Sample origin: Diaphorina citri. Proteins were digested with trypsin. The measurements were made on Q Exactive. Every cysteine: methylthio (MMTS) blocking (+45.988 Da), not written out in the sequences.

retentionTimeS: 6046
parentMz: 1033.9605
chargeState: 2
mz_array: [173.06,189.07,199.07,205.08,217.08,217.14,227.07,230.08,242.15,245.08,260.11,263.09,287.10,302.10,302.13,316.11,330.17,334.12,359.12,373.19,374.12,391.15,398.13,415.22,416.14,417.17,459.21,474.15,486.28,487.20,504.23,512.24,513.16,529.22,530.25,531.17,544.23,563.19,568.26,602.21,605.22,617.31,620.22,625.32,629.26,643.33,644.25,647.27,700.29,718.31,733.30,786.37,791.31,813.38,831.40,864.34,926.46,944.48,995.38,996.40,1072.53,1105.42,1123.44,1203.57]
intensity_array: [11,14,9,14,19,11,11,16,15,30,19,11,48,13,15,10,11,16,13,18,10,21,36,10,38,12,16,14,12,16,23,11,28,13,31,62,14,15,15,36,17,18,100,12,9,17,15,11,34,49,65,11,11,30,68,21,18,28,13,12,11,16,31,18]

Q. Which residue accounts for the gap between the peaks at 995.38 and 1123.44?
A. With a residue mass of 128.06, glutamine (Q) matches the gap of 128.06.

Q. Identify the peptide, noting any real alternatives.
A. GMIDTEALIQMMIGGGDEDA
Confidence: very high

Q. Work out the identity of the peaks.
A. 205.08 = y2, 334.12 = y3, 563.19 = y6, 620.22 = y7, 733.30 = y8, 864.34 = y9, 995.38 = y10, 1123.44 = y11, 189.07 = b2, 417.17 = b4, 647.27 = b6, 718.31 = b7, 831.40 = b8, 944.48 = b9, 1072.53 = b10, 1203.57 = b11, 316.11 = y3-H2O, 602.21 = y7-H2O, 1105.42 = y11-H2O, 629.26 = b6-H2O, 813.38 = b8-H2O, 926.46 = b9-H2O, 173.06 = int. GD, 199.07 = int. DT-H2O, 217.08 = int. DT, 227.07 = int. DE-H2O, 230.08 = int. GGD, 242.15 = int. IQ, 245.08 = int. DE, 260.11 = int. QM, 263.09 = int. MM, 287.10 = int. GGGD, 302.10 = int. GDE, 302.13 = int. TEA, 330.17 = int. IDT, 359.12 = int. GGDE, 373.19 = int. IQM, 391.15 = int. QMM, 459.21 = int. IDTE, 486.28 = int. LIQM, 504.23 = int. IQMM

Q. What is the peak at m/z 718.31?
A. The peak at m/z 718.31 is the ion b7, which here means the first 7 residues (GMIDTEA), charge 1+.

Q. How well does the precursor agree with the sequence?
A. The calculated m/z comes out at 1033.9576, for an error of +2.8 ppm.